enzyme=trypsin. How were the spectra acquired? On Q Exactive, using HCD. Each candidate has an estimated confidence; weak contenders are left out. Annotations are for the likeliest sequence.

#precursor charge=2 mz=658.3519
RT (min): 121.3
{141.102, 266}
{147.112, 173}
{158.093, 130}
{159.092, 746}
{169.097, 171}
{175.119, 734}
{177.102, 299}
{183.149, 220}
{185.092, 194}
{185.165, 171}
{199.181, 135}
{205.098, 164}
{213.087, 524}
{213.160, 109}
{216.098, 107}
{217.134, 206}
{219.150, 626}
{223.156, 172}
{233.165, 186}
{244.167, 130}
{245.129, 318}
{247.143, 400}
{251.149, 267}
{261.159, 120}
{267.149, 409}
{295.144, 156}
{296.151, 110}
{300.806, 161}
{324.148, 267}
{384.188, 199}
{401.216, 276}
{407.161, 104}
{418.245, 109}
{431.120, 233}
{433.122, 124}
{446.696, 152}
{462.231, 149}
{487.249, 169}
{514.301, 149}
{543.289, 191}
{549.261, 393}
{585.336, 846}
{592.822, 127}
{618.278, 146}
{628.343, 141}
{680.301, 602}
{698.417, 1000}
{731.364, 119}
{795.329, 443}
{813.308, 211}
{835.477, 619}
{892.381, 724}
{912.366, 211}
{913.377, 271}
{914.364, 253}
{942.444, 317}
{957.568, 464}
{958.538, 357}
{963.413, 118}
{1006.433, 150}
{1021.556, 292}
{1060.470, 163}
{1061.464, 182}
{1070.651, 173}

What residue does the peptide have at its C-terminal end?
R, arginine.

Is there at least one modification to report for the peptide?
None to report.

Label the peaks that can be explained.
* 175.119 = y1
* 401.216 = y3
* 514.301 = y4
* 585.336 = y5
* 698.417 = y6
* 835.477 = y7
* 418.245 = y7^2
* 1021.556 = y8
* 295.144 = b2
* 618.278 = b4
* 731.364 = b5
* 158.093 = y1-NH3
* 384.188 = y3-NH3
* 267.149 = a2
* 159.092 = W immonium

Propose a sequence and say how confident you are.
FFWHLALPER
Estimated confidence: secure, 99%
Other possibilities: nothing close

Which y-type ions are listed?
y1, y3, y4, y5, y6, y7 and y8.